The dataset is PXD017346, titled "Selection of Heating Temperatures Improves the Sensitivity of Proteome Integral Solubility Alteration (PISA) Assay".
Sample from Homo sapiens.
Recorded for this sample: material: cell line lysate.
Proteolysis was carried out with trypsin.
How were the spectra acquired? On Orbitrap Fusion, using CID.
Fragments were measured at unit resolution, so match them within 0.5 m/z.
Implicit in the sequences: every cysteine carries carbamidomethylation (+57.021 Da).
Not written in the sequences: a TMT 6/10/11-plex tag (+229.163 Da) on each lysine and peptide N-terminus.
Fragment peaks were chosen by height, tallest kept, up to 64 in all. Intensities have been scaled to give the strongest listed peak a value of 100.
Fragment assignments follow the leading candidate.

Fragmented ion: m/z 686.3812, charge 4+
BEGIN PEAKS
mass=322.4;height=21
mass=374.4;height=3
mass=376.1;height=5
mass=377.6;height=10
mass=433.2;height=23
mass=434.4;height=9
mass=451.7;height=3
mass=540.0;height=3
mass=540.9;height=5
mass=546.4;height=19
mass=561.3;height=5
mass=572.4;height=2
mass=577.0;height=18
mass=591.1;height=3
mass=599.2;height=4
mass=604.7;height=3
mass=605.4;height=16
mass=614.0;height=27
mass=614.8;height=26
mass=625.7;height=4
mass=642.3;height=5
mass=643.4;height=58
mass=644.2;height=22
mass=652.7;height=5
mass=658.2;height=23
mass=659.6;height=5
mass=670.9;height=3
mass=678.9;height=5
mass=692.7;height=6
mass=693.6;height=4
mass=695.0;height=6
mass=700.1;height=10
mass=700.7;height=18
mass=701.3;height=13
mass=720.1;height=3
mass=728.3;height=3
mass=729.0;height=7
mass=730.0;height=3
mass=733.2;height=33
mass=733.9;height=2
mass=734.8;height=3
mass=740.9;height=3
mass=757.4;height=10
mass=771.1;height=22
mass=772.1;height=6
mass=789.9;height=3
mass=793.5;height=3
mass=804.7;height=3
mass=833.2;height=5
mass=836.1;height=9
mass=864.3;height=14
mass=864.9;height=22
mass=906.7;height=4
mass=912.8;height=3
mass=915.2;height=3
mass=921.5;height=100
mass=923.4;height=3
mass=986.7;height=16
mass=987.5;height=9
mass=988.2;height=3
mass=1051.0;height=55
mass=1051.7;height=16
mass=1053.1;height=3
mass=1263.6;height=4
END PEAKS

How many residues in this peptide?
21 residues long.

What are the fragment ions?
- y2 +GK, 433.2
- y3 +L, 546.4
- y4 +P, 643.4
- y4^2, 322.4
- y6^2 +MQ, 451.7
- b8^2, 572.4
- b10^2 +IQ, 692.7
- b11^2 +A, 728.3
- b13^2 +SQ, 836.1
- b14^2 +G, 864.9
- b16^2 +IM, 986.7
- b17^2 +Q, 1051.0
- b4-18, 642.3
- y18^3 or b18^3, 733.2

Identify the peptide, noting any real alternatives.
  STEIFQAHIQASQGIMQPLGK (0.99)